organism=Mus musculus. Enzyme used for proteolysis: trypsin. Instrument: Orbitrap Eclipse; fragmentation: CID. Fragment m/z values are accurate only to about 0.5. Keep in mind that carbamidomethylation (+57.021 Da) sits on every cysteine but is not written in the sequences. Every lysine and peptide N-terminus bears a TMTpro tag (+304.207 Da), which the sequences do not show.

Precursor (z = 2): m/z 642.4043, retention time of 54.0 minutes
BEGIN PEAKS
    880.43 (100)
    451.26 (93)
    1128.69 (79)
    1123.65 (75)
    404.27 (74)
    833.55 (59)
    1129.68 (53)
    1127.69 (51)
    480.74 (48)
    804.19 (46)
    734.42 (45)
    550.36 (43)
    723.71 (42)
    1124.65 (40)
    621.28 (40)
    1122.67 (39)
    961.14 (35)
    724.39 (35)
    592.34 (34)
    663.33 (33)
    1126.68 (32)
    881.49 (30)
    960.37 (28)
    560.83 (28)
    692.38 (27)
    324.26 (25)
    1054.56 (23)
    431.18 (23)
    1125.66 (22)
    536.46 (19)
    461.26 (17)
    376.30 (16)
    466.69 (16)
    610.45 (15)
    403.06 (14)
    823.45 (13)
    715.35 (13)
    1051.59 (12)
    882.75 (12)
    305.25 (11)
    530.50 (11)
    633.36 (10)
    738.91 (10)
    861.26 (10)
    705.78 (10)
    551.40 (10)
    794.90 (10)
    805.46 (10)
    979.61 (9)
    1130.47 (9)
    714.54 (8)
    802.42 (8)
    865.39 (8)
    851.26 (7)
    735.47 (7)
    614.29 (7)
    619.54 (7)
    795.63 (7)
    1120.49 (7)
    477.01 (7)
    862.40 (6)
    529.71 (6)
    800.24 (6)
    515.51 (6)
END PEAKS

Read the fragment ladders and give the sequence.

Precursor m/z = 642.4043, charge = 2+, neutral mass = 1282.794 Da.

y series read C-terminus first; origin at water plus a proton (19.018):
y1 451.26: +432.24 = K(+304.21)
y2 550.36: +99.10 = V
y3 621.28: +70.92 = A
y4 692.38: +71.10 = A
y5 823.45: +131.07 = M
y6 880.43: +56.98 = G
Mass difference, last y ion to MH+: 403.37 = V with the terminal +304.21

b-ion series, N-terminus onward, starting at 1.007 (a proton):
b1 404.27: +403.26 = V with the terminal +304.21
b2 461.26: +56.99 = G
b3 592.34: +131.08 = M
b4 663.33: +70.99 = A
b5 734.42: +71.09 = A
b6 833.55: +99.13 = V
How far from the last b ion to MH+ minus water? 432.24 = K(+304.21)

The match is the peptide VGMAAVK. Its calculated mass is 1282.793 Da.

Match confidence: near certain, 99%
Annotated peaks: 880.43 is y6, 451.26 is y1, 404.27 is b1, 833.55 is b6, 734.42 is b5, 550.36 is y2, 621.28 is y3, 592.34 is b3, 663.33 is b4, 881.49 is y6 M+1, 692.38 is y4, 461.26 is b2, 376.30 is a1, 823.45 is y5, 633.36 is parent-H2O^2, 551.40 is y2 M+1, 805.46 is a6 or y5-H2O, 735.47 is b5 M+1